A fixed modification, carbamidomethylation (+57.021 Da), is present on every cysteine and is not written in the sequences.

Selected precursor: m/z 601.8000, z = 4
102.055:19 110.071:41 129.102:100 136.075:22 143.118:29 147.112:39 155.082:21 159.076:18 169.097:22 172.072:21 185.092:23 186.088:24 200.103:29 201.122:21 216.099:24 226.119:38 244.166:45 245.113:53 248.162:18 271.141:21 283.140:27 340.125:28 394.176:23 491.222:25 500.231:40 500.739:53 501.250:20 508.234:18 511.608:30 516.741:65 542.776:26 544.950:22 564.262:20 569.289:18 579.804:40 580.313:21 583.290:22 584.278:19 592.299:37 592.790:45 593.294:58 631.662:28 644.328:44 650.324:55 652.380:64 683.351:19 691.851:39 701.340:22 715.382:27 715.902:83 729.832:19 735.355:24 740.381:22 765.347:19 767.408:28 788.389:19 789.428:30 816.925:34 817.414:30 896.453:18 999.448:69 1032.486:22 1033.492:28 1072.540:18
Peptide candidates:
  ANGNVGTGTCDKVNNIHPAVHTK - 90%
Elemental formula: C99H162N34O34S
Calculated mass: 2403.1713 Da
Cleavages seen: 8 of 22
Neutral mass: 2403.171 Da
Stretches of unproven order: A1-N2, G3-N4, G6-T9, C10-I16, P18-H21
Peak assignments:
| m/z | ion |
|---|---|
| 110.071 | H immonium |
| 129.102 | y1-H2O |
| 147.112 | y1 |
| 186.088 | b2 |
| 216.099 | internal GTG |
| 248.162 | y2 |
| 271.141 | internal GNV |
| 340.125 | b4-NH3 |
| 544.950 | y14+++ |
| 650.324 | y18+++ |
| 652.380 | y6 |
| 683.351 | y19+++ |
| 740.381 | y21+++ |
| 789.428 | y7 |
| 816.925 | y14++ |
| 1072.540 | y20-H2O++ |

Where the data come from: Experimental condition: run type: standard. Fragmentation mode: HCD. Origin: chemical peptide synthesis.